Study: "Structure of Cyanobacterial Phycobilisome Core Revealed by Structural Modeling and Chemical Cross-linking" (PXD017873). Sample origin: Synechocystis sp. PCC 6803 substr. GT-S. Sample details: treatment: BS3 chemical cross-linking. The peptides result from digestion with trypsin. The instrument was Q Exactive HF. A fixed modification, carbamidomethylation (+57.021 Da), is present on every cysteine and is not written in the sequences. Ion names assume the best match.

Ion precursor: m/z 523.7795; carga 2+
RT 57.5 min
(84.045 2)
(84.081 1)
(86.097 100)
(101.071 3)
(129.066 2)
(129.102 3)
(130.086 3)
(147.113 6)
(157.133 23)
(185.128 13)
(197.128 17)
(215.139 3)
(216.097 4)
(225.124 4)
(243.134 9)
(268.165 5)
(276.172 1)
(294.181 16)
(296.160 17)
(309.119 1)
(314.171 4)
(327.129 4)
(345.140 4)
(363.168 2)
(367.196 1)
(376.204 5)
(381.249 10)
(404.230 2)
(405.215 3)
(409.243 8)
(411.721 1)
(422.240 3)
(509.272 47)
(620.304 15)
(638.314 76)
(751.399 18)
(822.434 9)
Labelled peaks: 84.045 is a1; 84.081 is imm. K-NH3; 86.097 is imm. L/I; 101.071 is imm. Q; 129.102 is y1-H2O; 130.086 is y1-NH3; 147.113 is y1; 157.133 is internal-IA-CO; 185.128 is internal-IA; 197.128 is a2; 215.139 is internal-LE-CO; 216.097 is internal-SQ; 225.124 is b2; 243.134 is internal-LE; 268.165 is a3; 276.172 is y2-H2O; 294.181 is y2; 296.160 is b3; 314.171 is internal-ALE; 327.129 is internal-ESQ-H2O; 345.140 is internal-ESQ; 363.168 is internal-SQF; 367.196 is y6-H2O++; 376.204 is y6++; 381.249 is a4; 404.230 is y3-H2O; 405.215 is y3-NH3; 409.243 is b4; 411.721 is y7++; 422.240 is y3; 509.272 is y4; 620.304 is y5-H2O; 638.314 is y5; 751.399 is y6; 822.434 is y7
Leading candidate: (-17.03)-QIALESQFK, secure
Share of listed intensity explained: 99%; Bond coverage: 7 of 8; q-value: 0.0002; Taxon: Synechocystis sp.; Order not shown by the fragments: Q1-I2